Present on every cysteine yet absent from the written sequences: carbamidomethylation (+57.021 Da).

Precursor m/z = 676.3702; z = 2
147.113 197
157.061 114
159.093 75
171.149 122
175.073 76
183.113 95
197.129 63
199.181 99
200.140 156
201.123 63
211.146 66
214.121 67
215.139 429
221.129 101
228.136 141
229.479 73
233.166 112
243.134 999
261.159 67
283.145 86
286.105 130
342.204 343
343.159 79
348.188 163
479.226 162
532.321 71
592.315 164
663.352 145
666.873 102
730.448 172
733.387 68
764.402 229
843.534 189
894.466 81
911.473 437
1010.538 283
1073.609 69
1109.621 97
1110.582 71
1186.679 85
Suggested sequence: LEVVFTALMNSK
Chance of being right: 99%
PTMs: none
Formula: C61H102N14O18S
Calculated mass: 1350.7217 Da
Error: +3.0 ppm
Intensity explained: 57%
Bond coverage: 9 of 11
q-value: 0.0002
Observed mass: 1350.726 Da
Order not shown by the fragments: L1-E2, N10-S11
Ion assignments: 147.113 (y1), 215.139 (a2), 243.134 (b2), 342.204 (b3), 348.188 (y3), 479.226 (y4), 592.315 (y5), 663.352 (y6), 764.402 (y7), 911.473 (y8), 1010.538 (y9), 1109.621 (y10)

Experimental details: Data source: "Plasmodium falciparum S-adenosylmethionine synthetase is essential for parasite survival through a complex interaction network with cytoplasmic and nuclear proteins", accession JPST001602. Conditions of this sample: organism: Plasmodium falciparum; strain: NF54; extract: streptavidin pull-down of biotinylated proteins; method: nanoLC-MS/MS Orbitrap Exploris 480 DDA positive mode. Peptides were generated by digestion with trypsin. Fragmentation was carried out by HCD.